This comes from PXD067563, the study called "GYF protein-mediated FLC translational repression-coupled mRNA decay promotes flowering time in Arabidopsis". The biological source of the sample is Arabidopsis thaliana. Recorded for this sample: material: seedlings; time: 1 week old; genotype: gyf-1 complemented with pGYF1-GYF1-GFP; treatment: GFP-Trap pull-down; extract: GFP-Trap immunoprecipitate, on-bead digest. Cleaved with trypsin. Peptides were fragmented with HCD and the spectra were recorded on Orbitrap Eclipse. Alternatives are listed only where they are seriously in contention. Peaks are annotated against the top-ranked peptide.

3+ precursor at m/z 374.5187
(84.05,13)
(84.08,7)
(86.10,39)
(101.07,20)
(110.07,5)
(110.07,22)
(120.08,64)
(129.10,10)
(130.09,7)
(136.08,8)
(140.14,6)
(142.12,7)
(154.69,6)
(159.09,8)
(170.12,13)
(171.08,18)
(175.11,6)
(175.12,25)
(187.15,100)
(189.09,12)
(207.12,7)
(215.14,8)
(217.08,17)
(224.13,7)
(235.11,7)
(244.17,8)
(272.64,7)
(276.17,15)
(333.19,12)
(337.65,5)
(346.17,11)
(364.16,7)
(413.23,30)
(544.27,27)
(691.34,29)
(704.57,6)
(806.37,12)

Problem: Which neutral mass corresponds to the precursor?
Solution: It is 1120.534 Da, since (m/z − 1.00728) × 3 gives that value.

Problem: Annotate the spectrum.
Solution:
86.10 → imm L/I
110.07 → imm H
120.08 → imm F
175.12 → y1
187.15 → a2
189.09 → internal TD-CO
207.12 → y3(2+)
215.14 → b2
217.08 → internal TD
272.64 → y4(2+)
276.17 → y2
346.17 → y5(2+)
413.23 → y3
544.27 → y4
691.34 → y5
806.37 → y6

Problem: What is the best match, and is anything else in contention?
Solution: TLTDFMHTR [confident, 99%]

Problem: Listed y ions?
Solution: y1, y2, y3, y4, y5 and y6.

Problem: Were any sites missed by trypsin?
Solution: None.

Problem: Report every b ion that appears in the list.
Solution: b2.

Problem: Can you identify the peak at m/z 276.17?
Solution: m/z 276.17 = y2; the last 2 residues (TR), charge 1+.